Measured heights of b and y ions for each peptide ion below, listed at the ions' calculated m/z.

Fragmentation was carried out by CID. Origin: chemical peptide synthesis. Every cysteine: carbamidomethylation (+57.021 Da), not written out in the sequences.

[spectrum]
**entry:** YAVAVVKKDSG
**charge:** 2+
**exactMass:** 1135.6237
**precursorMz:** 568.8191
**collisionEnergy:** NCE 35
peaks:
451.769: 100 [y9 2+]
803.462: 80 [y8]
633.357: 74 [y6]
732.425: 57 [y7]
235.108: 46 [b2]
487.787: 36 [b9 2+]
534.288: 35 [y5]
405.213: 34 [b4]
334.176: 32 [b3]
406.193: 25 [y4]
902.531: 24 [y9]
402.235: 22 [y8 2+]
487.287: 20 [y10 2+]
504.282: 19 [b5]
366.716: 11 [y7 2+]
531.303: 9 [b10 2+]
603.350: 8 [b6]
859.540: 6 [b8]
974.567: 6 [b9]
973.568: 2 [y10]
317.182: 1 [y6 2+]
278.098: 1 [y3]
731.445: 1 [b7]
430.274: 1 [b8 2+]
163.071: 1 [y2]
267.648: 1 [y5 2+]
366.226: 1 [b7 2+]
1061.599: 1 [b10]

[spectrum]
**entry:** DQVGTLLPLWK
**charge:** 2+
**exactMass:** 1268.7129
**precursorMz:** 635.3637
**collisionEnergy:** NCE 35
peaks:
543.329: 100 [y4]
727.398: 49 [b7]
244.093: 48 [b2]
656.413: 36 [y5]
614.314: 35 [b6]
927.566: 34 [y8]
501.230: 34 [b5]
343.161: 28 [b3]
769.497: 18 [y6]
1026.635: 14 [y9]
870.545: 9 [y7]
400.183: 5 [b4]
333.192: 5 [y2]
1123.615: 3 [b10]
937.535: 3 [b9]
446.276: 2 [y3]
824.451: 1 [b8]
464.287: 1 [y8 2+]
385.252: 1 [y6 2+]
328.710: 1 [y5 2+]

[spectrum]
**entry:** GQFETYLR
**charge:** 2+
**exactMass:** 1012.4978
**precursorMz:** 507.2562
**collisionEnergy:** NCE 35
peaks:
828.425: 100 [y6]
681.357: 33 [y5]
186.087: 27 [b2]
552.314: 19 [y4]
333.156: 15 [b3]
451.266: 11 [y3]
462.198: 10 [b4]
288.203: 9 [y2]
839.393: 7 [b7]
414.716: 6 [y6 2+]
563.246: 5 [b5]
175.119: 4 [y1]
726.309: 4 [b6]
478.745: 1 [y7 2+]
341.182: 1 [y5 2+]

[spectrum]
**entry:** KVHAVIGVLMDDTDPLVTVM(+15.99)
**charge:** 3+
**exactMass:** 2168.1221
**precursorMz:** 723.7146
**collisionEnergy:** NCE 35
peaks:
1002.545: 100 [b19 2+]
902.487: 50 [b17 2+]
953.011: 23 [b18 2+]
747.885: 9 [b14 2+]
852.953: 7 [b16 2+]
524.820: 7 [b10 2+]
705.441: 6 [b7]
402.758: 5 [b8 2+]
366.169: 5 [y3]
459.300: 5 [b9 2+]
690.371: 4 [b13 2+]
582.334: 4 [b11 2+]
675.375: 3 [y6]
648.419: 3 [b6]
804.509: 3 [b8]
639.847: 3 [b12 2+]
265.122: 2 [y2]
917.593: 2 [b9]
1121.503: 1 [y10]
465.238: 1 [y4]
1365.628: 1 [y12]
535.335: 1 [b5]
790.401: 1 [y7]
1252.544: 1 [y11]
891.449: 1 [y8]
1006.476: 1 [y9]
971.487: 1 [y18 2+]
578.322: 1 [y5]
324.713: 1 [b6 2+]
1048.634: 1 [b10]
796.411: 1 [b15 2+]
436.267: 1 [b4]
365.230: 1 [b3]
353.224: 1 [b7 2+]
1494.762: 1 [b14]
228.171: 1 [b2]
1163.661: 1 [b11]
1278.688: 1 [b12]
268.171: 1 [b5 2+]
1379.735: 1 [b13]
1591.815: 1 [b15]
1464.696: 1 [y13]
1804.907: 1 [y17]